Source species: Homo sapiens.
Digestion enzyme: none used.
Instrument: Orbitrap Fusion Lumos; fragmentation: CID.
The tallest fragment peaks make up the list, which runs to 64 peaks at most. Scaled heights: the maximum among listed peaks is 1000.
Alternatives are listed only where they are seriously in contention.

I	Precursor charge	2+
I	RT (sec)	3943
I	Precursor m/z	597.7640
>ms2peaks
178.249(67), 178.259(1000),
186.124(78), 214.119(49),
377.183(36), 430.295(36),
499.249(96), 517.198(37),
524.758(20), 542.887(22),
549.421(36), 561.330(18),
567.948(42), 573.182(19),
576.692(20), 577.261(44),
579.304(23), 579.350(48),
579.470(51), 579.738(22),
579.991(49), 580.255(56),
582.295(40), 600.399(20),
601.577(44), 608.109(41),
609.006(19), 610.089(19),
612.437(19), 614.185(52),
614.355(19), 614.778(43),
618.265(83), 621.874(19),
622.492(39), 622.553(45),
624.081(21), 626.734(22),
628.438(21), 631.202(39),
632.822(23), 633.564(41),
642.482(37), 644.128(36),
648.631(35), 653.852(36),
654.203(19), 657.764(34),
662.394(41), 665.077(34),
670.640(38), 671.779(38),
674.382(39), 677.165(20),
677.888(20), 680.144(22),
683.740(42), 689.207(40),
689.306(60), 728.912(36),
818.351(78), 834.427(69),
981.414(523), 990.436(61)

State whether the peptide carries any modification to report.
Nope.

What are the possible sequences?
1. NVYEAFEHW: 99%

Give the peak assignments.
y4 = 618.265; y5 = 689.306; y6 = 818.351; y7 = 981.414; b2 = 214.119; b3 = 377.183; b5 = 577.261; b8 = 990.436; a2 = 186.124